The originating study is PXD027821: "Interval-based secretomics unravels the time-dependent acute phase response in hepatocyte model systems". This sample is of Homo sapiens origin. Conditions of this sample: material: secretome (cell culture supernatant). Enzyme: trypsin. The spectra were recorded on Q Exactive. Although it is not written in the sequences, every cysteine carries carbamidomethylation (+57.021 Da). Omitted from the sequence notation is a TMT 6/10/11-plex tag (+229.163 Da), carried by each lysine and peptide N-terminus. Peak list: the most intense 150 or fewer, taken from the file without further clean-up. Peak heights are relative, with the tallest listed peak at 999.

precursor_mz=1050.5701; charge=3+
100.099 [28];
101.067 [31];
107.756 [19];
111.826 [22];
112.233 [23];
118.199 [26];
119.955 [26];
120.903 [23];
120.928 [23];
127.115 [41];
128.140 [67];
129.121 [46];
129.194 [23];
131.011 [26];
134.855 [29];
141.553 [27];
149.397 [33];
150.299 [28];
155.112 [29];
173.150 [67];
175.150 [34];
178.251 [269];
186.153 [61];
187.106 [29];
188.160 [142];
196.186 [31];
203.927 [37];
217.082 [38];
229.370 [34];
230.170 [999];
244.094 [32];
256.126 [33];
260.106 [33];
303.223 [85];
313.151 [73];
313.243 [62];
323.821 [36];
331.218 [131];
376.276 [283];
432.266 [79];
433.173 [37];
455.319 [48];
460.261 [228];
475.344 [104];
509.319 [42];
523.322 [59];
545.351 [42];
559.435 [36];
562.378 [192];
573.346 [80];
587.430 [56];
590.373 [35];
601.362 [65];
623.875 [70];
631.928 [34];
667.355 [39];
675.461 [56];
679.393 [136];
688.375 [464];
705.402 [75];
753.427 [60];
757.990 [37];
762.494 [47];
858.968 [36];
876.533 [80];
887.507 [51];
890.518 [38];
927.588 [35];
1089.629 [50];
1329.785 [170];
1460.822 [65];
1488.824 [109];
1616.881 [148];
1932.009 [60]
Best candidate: TEIDKPSQMQVTDVQDNSISVK
Certainty: 99%
Also possible: none found
Elemental formula: C126[13C]12H232N31[15N]3O46S | Precursor error: -0.3 ppm | Intensity explained: 63% | Backbone bonds with an ion: 16 of 21 | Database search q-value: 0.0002 | Protein match: Fibronectin (FN1, P02751) | Species: Homo sapiens | Measured neutral mass: 3148.688 Da
Interpreted peaks:
376.28  y1
475.34  y2
562.38  y3
675.46  y4
762.49  y5
876.53  y6
667.36  y10++
331.22  b1
460.26  b2
573.35  b3
688.38  b4
523.32  b5++
679.39  b8++
1488.82  b9
1616.88  b10
1932.01  b13
303.22  a1
432.27  a2
545.35  a3
1460.82  a9
217.08  internal TD
244.09  internal QD
260.11  internal QM
313.15  internal PSQ
455.32  internal KP
230.17  tag ion
128.14  reporter ion